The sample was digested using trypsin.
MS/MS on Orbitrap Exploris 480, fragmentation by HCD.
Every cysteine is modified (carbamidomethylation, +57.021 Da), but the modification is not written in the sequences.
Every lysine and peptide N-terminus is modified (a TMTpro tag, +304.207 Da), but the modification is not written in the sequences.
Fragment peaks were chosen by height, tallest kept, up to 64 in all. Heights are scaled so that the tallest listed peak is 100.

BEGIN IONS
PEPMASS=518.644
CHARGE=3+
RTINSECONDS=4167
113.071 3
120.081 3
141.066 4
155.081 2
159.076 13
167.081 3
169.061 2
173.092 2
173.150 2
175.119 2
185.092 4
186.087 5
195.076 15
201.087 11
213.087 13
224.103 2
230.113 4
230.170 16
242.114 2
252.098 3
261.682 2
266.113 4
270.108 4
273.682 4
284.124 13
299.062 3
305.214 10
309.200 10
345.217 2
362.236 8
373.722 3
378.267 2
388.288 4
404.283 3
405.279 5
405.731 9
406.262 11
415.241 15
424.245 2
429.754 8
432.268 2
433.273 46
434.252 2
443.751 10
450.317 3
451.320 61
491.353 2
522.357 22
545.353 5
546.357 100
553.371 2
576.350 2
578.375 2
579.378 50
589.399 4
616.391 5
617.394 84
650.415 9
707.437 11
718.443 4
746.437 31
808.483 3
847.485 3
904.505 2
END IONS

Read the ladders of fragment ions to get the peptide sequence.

Precursor at m/z 518.644 and 3+, hence neutral mass 1552.910 Da.

y ions read from the C-terminal end; the starting point is water plus a proton (19.018):
y1 451.320: +432.302 = K(+304.21)
y2 522.357: +71.037 = A
y3 579.378: +57.021 = G
y4 650.415: +71.037 = A
y5 707.437: +57.022 = G
y6 808.483: +101.046 = T
MH+ exceeds the last y ion by 745.43, corresponding to residues not identified by this step

Reading from the N-terminal end, the b series starts at a proton (1.007):
b1 362.236: +361.229 = G with the terminal +304.21
b2 433.273: +71.037 = A
b3 546.357: +113.084 = L/I
b4 617.394: +71.037 = A
b5 746.437: +129.043 = E
b6 847.485: +101.048 = T
b7 904.505: +57.020 = G

The peptide comes out as GALAETGAGAK, calculated mass 1552.907 Da. Caveat: nothing in these steps tells L from I.

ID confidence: near certain
Fragment assignments: int. TG-H2O = 141.066 | int. TG = 159.076 | int. AE-CO = 173.092 | int. GAG = 186.087 | int. AE = 201.087 | int. TGA = 230.113 | y2++ = 261.682 | cleaved tag = 305.214 | b1+ = 362.236 | a2+ = 405.279 | b2+ = 433.273 | y1+ = 451.320 | y2+ = 522.357 | b3+ = 546.357 | y3+ = 579.378 | a4+ = 589.399 | b4+ = 617.394 | y4+ = 650.415 | y5+ = 707.437 | a5+ = 718.443 | b5+ = 746.437 | y6+ = 808.483 | b6+ = 847.485 | b7+ = 904.505